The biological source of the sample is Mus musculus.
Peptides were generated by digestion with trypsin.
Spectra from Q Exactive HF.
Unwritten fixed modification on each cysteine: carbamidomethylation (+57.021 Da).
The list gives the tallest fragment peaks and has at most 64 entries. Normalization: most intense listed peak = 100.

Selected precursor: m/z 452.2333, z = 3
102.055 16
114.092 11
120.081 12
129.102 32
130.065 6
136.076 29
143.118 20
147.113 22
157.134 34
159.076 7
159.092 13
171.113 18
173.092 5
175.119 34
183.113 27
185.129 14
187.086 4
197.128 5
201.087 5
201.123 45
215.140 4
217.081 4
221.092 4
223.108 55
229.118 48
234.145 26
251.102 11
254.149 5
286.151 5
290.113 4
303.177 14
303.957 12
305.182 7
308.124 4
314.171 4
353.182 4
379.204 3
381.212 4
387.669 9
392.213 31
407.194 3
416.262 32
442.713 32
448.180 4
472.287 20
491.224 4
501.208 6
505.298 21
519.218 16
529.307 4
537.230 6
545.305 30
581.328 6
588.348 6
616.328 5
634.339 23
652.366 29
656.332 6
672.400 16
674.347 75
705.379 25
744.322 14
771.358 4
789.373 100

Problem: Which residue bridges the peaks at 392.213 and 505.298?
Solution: The match is leucine or isoleucine (L/I): gap 113.085, residue mass 113.084.

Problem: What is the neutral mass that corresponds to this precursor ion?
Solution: 1353.678 Da [(m/z − 1.00728) × 3].

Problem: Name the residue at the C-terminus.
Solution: Lysine, written K.

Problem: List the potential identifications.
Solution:
1) TGSYGALAEISASK (confident)

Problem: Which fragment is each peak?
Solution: y1-H2O at 129.10, y4 at 392.21, imm. Y at 136.08, y2 at 234.15, y7 at 705.38, y6 at 634.34, y1 at 147.11, y5 at 505.30, imm. E at 102.06, b6-H2O at 519.22, y3 at 305.18, b2 at 159.08, b6 at 537.23, y6-H2O at 616.33, b5-H2O at 448.18

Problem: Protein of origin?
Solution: Protein phosphatase 1 regulatory subunit 12A (Ppp1r12a, Q9DBR7), residues 443 to 456.

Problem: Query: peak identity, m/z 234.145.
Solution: m/z 234.145: y2, the last 2 residues (SK), charge 1+.

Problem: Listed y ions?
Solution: y1, y2, y3, y4, y5, y6 and y7.

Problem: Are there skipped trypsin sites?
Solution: Zero missed sites.